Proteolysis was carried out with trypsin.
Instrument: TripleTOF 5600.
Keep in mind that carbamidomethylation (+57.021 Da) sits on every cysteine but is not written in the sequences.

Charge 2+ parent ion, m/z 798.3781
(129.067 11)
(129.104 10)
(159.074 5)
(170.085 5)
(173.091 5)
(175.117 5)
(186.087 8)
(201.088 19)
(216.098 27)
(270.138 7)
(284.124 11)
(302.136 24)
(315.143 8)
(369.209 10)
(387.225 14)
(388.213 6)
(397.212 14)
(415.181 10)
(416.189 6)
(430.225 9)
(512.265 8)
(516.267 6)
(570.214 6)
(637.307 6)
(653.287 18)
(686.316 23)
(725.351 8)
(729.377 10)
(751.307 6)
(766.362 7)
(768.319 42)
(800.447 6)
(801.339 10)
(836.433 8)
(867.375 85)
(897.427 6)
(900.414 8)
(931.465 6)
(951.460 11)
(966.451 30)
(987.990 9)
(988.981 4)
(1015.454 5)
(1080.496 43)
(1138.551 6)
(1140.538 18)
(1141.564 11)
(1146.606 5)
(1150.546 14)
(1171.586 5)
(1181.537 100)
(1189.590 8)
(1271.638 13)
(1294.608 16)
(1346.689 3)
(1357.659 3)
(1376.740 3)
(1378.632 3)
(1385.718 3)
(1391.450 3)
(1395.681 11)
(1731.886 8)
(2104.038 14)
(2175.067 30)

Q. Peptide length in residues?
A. Peptide length = 14 residues.

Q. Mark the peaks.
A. [(173.091, "a2"), (175.117, "y1"), (201.088, "b2"), (216.098, "int(TN)"), (284.124, "b3-H2O"), (302.136, "b3"), (397.212, "b4-H2O"), (516.267, "b5"), (653.287, "y5"), (729.377, "b7"), (768.319, "y6"), (867.375, "y7"), (966.451, "y8"), (1080.496, "y9"), (1181.537, "y10"), (1294.608, "y11"), (1378.632, "y12-NH3"), (1395.681, "y12")]

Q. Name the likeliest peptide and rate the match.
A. AETITNVVDGYEER
Match probability: 99%

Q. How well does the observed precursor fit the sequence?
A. Referenced to the computed m/z of 798.3810, the error is -3.7 ppm.

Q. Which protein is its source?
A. Protein SIEVE ELEMENT OCCLUSION B (E6C27_scaffold501G001880, A0A5A7V141), residues 631 to 644.